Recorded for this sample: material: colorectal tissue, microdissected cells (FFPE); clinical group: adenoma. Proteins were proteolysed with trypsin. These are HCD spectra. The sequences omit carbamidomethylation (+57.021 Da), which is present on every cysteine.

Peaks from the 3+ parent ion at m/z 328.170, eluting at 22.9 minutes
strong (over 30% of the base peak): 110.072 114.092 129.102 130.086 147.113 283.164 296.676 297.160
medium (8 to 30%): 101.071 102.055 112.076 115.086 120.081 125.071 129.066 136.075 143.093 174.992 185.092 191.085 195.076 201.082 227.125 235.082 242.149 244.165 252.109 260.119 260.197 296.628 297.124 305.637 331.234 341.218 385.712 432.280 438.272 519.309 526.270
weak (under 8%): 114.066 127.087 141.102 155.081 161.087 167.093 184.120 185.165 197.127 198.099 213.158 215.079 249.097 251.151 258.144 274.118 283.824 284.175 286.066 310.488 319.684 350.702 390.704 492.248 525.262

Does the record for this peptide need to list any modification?
No, none to report.

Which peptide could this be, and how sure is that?
DPNHSTALK (confidence 0.99)

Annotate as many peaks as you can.
147.11 (y1), 260.20 (y2), 331.23 (y3), 432.28 (y4), 519.31 (y5), 385.71 (y7++), 129.10 (y1-H2O), 130.09 (y1-NH3), 319.68 (y6-H2O++), 195.08 (b2-H2O), 185.09 (a2), 110.07 (imm. H)

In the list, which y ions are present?
y1, y2, y3, y4, y5 and y7.

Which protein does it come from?
Neugrin (NGRN, Q9NPE2), residues 184 to 192.